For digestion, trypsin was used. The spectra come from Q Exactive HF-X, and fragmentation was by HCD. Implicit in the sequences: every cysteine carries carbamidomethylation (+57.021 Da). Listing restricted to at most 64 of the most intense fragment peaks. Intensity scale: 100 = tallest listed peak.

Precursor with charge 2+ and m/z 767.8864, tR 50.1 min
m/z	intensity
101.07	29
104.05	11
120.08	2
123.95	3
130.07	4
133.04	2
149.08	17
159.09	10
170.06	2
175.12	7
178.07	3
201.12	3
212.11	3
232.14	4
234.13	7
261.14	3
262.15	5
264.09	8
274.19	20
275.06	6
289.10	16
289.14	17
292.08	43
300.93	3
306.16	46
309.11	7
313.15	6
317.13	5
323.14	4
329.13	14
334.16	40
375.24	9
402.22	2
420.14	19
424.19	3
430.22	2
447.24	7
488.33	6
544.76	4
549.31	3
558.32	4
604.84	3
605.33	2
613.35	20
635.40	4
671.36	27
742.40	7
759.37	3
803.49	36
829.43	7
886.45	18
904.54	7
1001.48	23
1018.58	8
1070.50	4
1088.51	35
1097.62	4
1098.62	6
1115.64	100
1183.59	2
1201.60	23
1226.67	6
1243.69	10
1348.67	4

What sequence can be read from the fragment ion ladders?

Precursor: m/z 767.8864; charge: 2+; neutral mass: 1533.758 Da.

From a start of water plus a proton (19.018), the y ions read from the C-terminal end:
y1 175.12: +156.10 = R
y2 262.15: +87.03 = S
y3 375.24: +113.09 = L/I
y4 488.33: +113.09 = L/I
y5 635.40: +147.07 = F
y7 803.49: +168.09 = a gap that could be A + P
y8 904.54: +101.05 = T
y9 1018.58: +114.04 = N
y10 1115.64: +97.06 = P
y11 1243.69: +128.05 = Q
Between the last y ion and the whole peptide (MH+): 291.08 = a gap that could be C(+57.02) + M

b ions read from the N-terminal end; the starting point is a proton (1.007):
b2 292.08: +291.07 = a gap that could be C(+57.02) + M
b3 420.14: +128.06 = Q

Partial sequence: [291.07 Da]QPNT[168.09 Da]FLLSR. L = Leu or Ile.

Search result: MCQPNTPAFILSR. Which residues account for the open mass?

The gap of 291.07 is MC[Carbamidomethyl], calculated 291.071.
The gap of 168.09 is PA, calculated 168.090.
The peptide's calculated mass is 1533.743 Da.

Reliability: firm
Peak assignments: imm. Q (101.07), imm. M (104.05), imm. F (120.08), imm. C(cam) (133.04), y1 (175.12), LS internal (201.12), PN internal (212.11), y2 (262.15), a2 (264.09), CQ internal (289.10), b2 (292.08), PNT internal (313.15), y3 (375.24), b3 (420.14), y4 (488.33), y10-H2O^2+ (549.31), y10^2+ (558.32), y11-H2O^2+ (613.35), y5 (635.40), parent-NH3^2+ (759.37), y7 (803.49), y8 (904.54), y9 (1018.58), y10-H2O (1097.62), y10 (1115.64), y11-NH3 (1226.67), y11 (1243.69)